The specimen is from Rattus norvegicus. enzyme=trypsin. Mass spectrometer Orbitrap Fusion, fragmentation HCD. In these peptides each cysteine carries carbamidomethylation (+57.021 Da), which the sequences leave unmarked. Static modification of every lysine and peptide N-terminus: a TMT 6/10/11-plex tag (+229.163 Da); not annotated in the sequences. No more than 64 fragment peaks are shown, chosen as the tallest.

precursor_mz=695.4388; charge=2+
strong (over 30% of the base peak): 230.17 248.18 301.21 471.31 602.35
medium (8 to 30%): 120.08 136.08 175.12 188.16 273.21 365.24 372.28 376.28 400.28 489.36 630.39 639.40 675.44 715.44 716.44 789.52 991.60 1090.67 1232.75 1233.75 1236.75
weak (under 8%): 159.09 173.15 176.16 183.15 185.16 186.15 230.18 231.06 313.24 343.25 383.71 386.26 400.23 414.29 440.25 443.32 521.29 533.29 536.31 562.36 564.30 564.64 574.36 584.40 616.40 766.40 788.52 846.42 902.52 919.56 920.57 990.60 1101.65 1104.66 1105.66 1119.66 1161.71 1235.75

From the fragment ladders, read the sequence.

Charge 2+ and m/z 695.4388 put the neutral mass of the precursor at 1388.863 Da.

y series, C-terminal end first, starting from the mass of water plus a proton (19.018):
y2 489.36: +470.34 = possibly K(+229.16) + L/I
y3 675.44: +186.08 = W
y4 788.52: +113.08 = L/I
y5 919.56: +131.04 = M
y6 990.60: +71.04 = A
Gap between the last y ion and the whole peptide (MH+): 399.27 = possibly A + V, or G + L/I, after taking off the terminal +229.16

b series, read from the N-terminus, beginning at a proton (1.007):
b1 301.21: +300.20 = A with the terminal +229.16
b2 400.28: +99.07 = V
b3 471.31: +71.03 = A
b4 602.35: +131.04 = M
b5 715.44: +113.09 = L/I
Interval from the last b ion to the full peptide (MH+ less H2O): 656.42 = an open gap

Result: AVAMLW[470.34], incomplete where a mass is shown. Read L as L or I.

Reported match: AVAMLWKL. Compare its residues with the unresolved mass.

- K(+229.16)L: calculated 470.342, observed 470.34
Total: 1388.862 Da calculated, 1388.863 Da from the precursor.

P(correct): 99%
Fragment assignments:
489.36	y2
675.44	y3
788.52	y4
919.56	y5
990.60	y6
301.21	b1
400.28	b2
471.31	b3
602.35	b4
715.44	b5
273.21	a1
372.28	a2
443.32	a3
574.36	a4
159.09	immonium W
230.17	cleaved tag